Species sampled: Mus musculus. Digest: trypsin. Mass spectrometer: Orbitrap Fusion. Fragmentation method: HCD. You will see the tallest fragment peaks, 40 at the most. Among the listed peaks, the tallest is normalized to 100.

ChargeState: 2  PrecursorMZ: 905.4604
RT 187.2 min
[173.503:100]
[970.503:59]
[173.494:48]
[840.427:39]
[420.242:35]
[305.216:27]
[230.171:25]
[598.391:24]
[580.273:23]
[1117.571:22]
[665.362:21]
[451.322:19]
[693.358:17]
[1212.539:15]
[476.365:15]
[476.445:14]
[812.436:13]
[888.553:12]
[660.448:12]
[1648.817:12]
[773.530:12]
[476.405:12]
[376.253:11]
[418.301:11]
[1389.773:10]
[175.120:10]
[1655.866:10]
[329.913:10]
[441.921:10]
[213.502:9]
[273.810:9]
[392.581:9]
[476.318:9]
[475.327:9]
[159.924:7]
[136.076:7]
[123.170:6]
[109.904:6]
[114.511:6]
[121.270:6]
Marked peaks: {"y5": 970.503, "b4": 840.427, "b1": 420.242, "cleaved tag": 305.216, "y2": 598.391, "b2": 580.273, "y6": 1117.571, "a3": 665.362, "y1": 451.322, "b3": 693.358, "b7": 1212.539, "a4": 812.436}
Likeliest peptide: [TMTpro]-DC[Carbamidomethyl]IFPC[Carbamidomethyl]DFK[TMTpro] [99%]
Explained intensity: 43% | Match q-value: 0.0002 | Neutral mass: 1808.906 Da